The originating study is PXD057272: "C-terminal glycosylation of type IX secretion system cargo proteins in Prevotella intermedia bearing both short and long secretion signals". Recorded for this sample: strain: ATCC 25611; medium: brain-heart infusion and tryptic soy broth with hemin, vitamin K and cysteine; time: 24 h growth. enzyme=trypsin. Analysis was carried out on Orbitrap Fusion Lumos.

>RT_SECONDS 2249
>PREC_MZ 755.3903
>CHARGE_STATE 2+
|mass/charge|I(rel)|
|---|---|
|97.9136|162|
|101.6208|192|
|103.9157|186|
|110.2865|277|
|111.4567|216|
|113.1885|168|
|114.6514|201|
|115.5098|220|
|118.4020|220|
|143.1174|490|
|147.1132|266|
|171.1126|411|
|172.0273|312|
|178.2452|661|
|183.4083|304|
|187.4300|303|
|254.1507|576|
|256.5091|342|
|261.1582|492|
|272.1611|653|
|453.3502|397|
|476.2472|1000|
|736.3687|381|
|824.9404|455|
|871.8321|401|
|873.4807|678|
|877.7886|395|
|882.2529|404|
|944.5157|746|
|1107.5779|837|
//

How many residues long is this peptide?
Its length is 14 residues.

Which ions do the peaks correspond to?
[(147.11, "y1"), (261.16, "y2"), (476.25, "y4"), (873.48, "y8"), (944.52, "y9"), (1107.58, "y10"), (171.11, "b2"), (272.16, "b3"), (254.15, "b3-H2O"), (143.12, "a2")]

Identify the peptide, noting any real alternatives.
GITMYAGQLVSQNK
Estimated probability: 99%
Alternative assignments: none

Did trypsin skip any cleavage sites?
No.